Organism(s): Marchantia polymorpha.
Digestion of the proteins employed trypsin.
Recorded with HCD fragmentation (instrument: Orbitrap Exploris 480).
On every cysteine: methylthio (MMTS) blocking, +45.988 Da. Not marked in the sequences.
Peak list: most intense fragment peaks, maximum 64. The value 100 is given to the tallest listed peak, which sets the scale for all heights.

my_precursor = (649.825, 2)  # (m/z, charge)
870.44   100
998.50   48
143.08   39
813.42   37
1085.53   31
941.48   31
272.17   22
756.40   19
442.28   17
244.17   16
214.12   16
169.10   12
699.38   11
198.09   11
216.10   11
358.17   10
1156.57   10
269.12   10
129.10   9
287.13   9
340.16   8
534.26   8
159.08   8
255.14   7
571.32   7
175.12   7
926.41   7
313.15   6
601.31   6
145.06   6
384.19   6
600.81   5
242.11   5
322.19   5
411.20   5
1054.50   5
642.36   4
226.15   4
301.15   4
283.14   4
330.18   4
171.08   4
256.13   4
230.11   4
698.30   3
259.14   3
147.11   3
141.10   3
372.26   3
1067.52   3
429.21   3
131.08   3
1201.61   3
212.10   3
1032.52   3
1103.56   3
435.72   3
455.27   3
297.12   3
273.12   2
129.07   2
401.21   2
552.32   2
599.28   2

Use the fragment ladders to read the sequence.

The uncharged mass of the precursor at m/z 649.825 (2+) is 1297.635 Da.

Series: y; read from: C-terminus; start: water plus a proton (19.018):
y1 175.12: +156.10 = R
y2 272.17: +97.05 = P
y4 442.28: +170.11 = a gap that fits A + V, or G + L/I (order open)
y5 571.32: +129.04 = E
y6 642.36: +71.04 = A
y7 699.38: +57.02 = G
y8 756.40: +57.02 = G
y9 813.42: +57.02 = G
y10 870.44: +57.02 = G
y11 941.48: +71.04 = A
y12 998.50: +57.02 = G
y13 1085.53: +87.03 = S
y14 1156.57: +71.04 = A
Remaining mass between the last y ion and MH+: 142.07 = tentatively A + A

Take a proton (1.007) as the start and read the b series from the N-terminus:
b2 143.08: +142.07 = tentatively A + A
b3 214.12: +71.04 = A
b4 301.15: +87.03 = S
b5 358.17: +57.02 = G
b6 429.21: +71.04 = A

So far the sequence reads <gap 142.07>ASGAGGGGAE<gap 170.11>PR, with masses in place of the unread parts.

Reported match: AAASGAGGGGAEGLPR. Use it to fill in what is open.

142.07 Da is AA, whose residues add up to 142.074.
170.11 Da is GL, whose residues add up to 170.106.
Its calculated mass is 1297.637 Da, and the precursor gives 1297.635.

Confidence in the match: very strong, 99%
Fragment annotation: 129.07 int. GA, 131.08 int. AS-28, 143.08 b2, 145.06 int. SG, 159.08 int. AS, 175.12 y1, 198.09 int. ASG-18, 212.10 int. AAS-18, 214.12 b3, 216.10 int. ASG, 230.11 int. AAS, 255.14 y2-17, 272.17 y2, 273.12 int. SGAG, 283.14 b4-18, 287.13 int. AASG, 301.15 b4, 330.18 a5, 340.16 b5-18, 358.17 b5, 401.21 a6, 411.20 b6-18, 429.21 b6, 435.72 y10(2+), 442.28 y4, 534.26 y13-18(2+), 571.32 y5, 642.36 y6, 699.38 y7, 756.40 y8, 813.42 y9, 870.44 y10, 941.48 y11, 998.50 y12, 1067.52 y13-18, 1085.53 y13, 1156.57 y14